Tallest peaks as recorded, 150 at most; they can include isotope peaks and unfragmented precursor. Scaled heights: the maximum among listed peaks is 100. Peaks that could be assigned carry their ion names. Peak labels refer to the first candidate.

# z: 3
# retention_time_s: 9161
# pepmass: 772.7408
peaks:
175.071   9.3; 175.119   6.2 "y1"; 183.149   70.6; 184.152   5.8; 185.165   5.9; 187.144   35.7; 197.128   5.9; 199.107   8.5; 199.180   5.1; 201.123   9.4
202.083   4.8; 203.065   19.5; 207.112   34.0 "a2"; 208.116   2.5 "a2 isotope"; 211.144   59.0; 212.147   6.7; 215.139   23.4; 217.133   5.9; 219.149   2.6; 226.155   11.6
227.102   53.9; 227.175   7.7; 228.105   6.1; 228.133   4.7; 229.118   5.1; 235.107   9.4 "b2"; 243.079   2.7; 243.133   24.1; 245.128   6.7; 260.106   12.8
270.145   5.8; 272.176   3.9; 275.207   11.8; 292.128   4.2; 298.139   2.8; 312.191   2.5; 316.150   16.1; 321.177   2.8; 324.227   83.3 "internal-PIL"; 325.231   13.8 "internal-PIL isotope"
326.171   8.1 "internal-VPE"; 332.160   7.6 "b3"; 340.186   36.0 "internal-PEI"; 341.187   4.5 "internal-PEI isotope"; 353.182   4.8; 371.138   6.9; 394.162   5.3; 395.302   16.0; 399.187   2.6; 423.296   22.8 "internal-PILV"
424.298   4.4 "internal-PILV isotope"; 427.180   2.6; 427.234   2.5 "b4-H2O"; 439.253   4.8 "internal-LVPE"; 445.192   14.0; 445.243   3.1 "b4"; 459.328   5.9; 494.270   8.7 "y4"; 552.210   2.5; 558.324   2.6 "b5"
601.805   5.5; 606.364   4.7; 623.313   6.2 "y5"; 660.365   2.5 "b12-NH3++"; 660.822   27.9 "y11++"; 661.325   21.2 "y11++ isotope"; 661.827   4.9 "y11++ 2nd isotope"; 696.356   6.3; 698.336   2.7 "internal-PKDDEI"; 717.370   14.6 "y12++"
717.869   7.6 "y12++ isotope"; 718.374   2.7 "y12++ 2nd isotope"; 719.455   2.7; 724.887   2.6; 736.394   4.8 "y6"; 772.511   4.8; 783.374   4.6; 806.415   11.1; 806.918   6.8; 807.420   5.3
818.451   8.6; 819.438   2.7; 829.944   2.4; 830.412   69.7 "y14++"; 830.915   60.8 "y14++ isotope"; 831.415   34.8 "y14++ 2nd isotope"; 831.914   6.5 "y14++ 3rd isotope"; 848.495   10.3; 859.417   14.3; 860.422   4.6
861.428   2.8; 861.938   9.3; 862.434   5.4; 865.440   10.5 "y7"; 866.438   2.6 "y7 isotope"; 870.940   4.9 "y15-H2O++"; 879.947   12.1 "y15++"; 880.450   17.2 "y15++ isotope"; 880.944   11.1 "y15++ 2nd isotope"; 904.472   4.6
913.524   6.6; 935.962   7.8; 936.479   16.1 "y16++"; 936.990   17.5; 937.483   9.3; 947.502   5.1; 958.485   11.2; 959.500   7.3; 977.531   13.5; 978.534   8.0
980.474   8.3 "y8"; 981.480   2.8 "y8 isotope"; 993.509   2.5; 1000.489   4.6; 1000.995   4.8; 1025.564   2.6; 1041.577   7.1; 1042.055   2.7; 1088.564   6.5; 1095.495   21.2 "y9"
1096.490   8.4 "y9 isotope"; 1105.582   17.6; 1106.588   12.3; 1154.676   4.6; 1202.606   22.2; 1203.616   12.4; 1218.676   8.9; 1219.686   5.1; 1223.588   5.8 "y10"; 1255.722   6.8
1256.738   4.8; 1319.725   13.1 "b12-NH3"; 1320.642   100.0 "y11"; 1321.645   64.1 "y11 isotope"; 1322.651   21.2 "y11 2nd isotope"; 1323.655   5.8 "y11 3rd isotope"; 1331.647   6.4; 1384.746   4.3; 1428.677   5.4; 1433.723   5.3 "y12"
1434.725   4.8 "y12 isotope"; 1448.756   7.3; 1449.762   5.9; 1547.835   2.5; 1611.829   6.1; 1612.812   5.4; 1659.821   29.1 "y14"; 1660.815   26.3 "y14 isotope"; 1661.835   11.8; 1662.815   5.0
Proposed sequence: AYPILVPEIPKDDEIETAFR, very high, 99%
Molecular formula: C107H166N24O33
Calculated monoisotopic mass: 2315.2049 Da
Intensity explained: 50%
Cleavages seen: 15 of 19
Species: Saccharomyces cerevisiae
Order taken from the database: A1-Y2, P7-E8, T17-F19
Probably mixed in: SDLEMQYETLQEELM(+15.99)ALKK (3+), giving 203.065 (b2); 275.207 (y2); 316.150 (b3); 445.192 (b4); 459.328 (y4); 606.364 (y5); 848.495 (y7); 977.531 (y8); 1218.676 (y10); 1448.756 (y12); 1611.829 (y13)

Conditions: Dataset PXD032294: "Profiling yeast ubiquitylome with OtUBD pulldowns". Taxonomy: Saccharomyces cerevisiae. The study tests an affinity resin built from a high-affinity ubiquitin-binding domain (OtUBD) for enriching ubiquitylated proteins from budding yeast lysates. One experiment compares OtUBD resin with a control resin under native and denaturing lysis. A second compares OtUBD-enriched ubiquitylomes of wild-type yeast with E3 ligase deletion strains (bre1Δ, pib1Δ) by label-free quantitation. Recorded for this sample: material: whole cell lysate, affinity pulldown eluate; medium: YPD; time: mid-exponential phase. Proteins were digested with trypsin. The mass spectrometer used for acquisition was Q Exactive.